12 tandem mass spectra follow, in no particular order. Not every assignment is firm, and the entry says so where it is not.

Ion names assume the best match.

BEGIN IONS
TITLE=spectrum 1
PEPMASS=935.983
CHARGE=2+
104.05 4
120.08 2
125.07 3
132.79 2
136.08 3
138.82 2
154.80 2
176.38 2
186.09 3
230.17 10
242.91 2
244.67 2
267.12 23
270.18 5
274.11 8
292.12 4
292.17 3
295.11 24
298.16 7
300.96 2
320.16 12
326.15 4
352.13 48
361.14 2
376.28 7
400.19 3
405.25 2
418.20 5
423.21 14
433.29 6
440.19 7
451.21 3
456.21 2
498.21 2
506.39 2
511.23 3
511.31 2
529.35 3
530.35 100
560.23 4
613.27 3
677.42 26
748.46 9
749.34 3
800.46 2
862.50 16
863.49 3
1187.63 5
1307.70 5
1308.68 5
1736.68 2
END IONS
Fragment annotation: no assignments
Proposed peptides: unknown
Measured neutral mass: 1869.951 Da

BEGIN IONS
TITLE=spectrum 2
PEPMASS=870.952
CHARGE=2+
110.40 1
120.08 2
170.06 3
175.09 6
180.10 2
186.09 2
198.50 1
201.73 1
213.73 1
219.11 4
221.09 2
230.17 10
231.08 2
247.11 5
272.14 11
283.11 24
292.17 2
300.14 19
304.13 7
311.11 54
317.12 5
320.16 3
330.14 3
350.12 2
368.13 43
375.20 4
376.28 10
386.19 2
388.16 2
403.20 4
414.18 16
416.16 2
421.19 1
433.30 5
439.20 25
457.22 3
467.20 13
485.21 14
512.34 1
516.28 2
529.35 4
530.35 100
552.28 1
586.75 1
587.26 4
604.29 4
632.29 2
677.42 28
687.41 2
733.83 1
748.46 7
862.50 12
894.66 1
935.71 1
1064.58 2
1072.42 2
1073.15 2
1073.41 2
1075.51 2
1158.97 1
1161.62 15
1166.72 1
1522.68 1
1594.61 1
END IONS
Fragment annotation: no assignments
Proposed peptides: unknown
Measured neutral mass: 1739.889 Da

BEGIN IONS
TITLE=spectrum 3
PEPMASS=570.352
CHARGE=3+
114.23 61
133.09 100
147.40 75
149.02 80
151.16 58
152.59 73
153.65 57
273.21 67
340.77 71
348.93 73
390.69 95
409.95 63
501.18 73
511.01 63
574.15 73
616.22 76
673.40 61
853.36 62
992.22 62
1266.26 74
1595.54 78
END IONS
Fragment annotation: no assignments
Proposed peptides: no confident match
Measured neutral mass: 1708.034 Da

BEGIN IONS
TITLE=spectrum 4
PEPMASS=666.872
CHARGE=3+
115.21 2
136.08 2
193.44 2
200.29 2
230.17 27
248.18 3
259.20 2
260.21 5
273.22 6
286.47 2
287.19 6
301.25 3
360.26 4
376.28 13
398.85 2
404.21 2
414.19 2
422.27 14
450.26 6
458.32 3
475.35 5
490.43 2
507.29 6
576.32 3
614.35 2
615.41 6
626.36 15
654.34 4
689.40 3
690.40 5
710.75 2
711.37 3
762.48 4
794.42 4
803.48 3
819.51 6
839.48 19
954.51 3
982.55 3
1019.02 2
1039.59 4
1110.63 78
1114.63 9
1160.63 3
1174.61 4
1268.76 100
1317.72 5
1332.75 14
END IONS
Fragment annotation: no assignments
Proposed peptides: unknown
Measured neutral mass: 1997.594 Da

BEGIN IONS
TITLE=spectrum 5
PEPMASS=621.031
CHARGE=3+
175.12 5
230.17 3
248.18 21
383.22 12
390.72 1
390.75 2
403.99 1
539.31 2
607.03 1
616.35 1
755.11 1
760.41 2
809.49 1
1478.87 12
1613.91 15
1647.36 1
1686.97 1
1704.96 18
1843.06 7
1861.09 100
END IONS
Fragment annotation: no assignments
Proposed peptides: no reliable match
Measured neutral mass: 1860.071 Da

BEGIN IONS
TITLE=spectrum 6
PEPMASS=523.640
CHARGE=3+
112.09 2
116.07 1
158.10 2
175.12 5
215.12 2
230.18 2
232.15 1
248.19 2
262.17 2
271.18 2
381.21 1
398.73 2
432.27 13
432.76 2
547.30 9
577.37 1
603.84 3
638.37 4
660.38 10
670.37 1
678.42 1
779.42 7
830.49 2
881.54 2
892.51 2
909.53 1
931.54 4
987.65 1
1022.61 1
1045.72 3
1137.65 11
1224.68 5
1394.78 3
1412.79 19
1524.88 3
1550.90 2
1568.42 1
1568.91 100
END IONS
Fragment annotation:
| m/z | ion |
|---|---|
| 262.17 | y2++ |
| 638.37 | y3+ |
| 830.49 | b5+ |
| 931.54 | b6+ |
| 1568.91 | precursor+ |
Proposed peptides: {"[TMT6plex]-LRHGHTDFK[TMT6plex]": "about even, 40%"}
Measured neutral mass: 1567.898 Da

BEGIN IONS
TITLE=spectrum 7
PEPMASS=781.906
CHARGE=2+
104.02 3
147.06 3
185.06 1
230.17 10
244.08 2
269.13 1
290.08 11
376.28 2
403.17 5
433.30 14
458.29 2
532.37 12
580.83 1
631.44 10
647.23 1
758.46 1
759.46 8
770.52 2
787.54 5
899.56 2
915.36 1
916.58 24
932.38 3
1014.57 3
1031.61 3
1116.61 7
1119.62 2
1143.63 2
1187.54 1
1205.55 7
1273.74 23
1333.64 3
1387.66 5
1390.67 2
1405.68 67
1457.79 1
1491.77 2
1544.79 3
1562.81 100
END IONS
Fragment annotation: no assignments
Proposed peptides: no confident match
Measured neutral mass: 1561.797 Da

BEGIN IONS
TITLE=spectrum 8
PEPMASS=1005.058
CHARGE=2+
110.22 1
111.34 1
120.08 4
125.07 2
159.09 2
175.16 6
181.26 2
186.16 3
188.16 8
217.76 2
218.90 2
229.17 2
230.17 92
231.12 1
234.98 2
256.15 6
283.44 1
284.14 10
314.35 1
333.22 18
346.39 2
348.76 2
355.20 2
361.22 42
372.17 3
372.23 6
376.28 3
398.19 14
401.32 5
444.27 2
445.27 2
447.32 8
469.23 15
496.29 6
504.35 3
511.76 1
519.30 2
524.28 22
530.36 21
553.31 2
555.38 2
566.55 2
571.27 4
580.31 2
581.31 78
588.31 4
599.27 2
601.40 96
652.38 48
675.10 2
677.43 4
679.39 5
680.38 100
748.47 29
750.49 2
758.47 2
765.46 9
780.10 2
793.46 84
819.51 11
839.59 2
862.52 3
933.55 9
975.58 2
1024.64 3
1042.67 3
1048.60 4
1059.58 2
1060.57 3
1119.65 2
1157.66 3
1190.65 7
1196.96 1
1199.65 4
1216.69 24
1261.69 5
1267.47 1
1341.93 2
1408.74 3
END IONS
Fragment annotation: no assignments
Proposed peptides: no confident match
Measured neutral mass: 2008.101 Da

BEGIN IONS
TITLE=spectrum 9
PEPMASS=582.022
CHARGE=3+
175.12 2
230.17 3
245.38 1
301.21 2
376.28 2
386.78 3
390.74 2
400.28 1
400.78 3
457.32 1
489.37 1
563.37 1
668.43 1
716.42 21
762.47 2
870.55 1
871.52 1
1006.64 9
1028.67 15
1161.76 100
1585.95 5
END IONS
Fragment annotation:
| m/z | ion |
|---|---|
| 175.12 | y1+ |
| 716.42 | y6+ |
| 400.78 | b3++ |
| 457.32 | b4++ |
| 1028.67 | b5+ |
| 668.43 | b8++ |
| 230.17 | cleaved tag |
Proposed peptides: {"[TMT6plex]-K[TMT6plex]NVIDPPIYAR": "highly likely, 90%"}
Bonds covered: 5 of 10 | Measured neutral mass: 1743.044 Da

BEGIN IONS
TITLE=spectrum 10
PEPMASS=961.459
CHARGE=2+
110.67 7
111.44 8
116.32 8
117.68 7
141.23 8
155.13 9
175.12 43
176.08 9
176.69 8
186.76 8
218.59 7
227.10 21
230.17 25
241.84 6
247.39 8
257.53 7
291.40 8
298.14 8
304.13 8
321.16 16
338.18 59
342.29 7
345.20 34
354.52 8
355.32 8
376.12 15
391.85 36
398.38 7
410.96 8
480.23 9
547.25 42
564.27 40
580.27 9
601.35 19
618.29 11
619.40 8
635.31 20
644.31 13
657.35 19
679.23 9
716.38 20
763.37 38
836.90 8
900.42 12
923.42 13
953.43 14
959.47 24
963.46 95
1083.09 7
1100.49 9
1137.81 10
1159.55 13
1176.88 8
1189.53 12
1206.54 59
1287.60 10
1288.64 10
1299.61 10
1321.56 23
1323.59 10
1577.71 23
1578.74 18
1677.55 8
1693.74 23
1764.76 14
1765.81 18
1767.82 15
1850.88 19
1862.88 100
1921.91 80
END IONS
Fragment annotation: no assignments
Proposed peptides: none found
Measured neutral mass: 1920.903 Da

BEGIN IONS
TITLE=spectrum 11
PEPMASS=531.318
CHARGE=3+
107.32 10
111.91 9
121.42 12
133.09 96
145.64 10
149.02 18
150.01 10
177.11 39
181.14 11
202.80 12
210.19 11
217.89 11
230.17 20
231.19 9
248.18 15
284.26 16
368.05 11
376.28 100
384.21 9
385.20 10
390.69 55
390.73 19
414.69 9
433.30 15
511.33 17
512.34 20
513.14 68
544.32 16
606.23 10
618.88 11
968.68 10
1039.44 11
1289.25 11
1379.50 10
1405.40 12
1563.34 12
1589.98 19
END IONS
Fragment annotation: no assignments
Proposed peptides: none found
Measured neutral mass: 1590.932 Da

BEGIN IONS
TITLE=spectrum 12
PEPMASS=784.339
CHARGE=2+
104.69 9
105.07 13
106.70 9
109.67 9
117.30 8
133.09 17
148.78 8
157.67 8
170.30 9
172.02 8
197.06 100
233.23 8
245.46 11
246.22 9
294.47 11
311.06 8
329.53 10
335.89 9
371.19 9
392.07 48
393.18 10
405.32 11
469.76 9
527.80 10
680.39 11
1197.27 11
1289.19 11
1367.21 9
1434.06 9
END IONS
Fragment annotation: no assignments
Proposed peptides: no confident match
Measured neutral mass: 1566.663 Da

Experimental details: Origin (species): Mus musculus. The study asks how loss of fatty acid 2-hydroxylase (FA2H), the cause of spastic paraplegia 35, changes the protein make-up of central nervous system myelin. Brain myelin from wild-type and FA2H knockout mice aged 6, 13 and 17 months was compared by TMT-labelled quantitative proteomics. Proteins were subjected to digestion with trypsin. Which instrument? LTQ Orbitrap Velos. Fragment m/z values are singly charged equivalents where a charge could be assigned, and as recorded otherwise.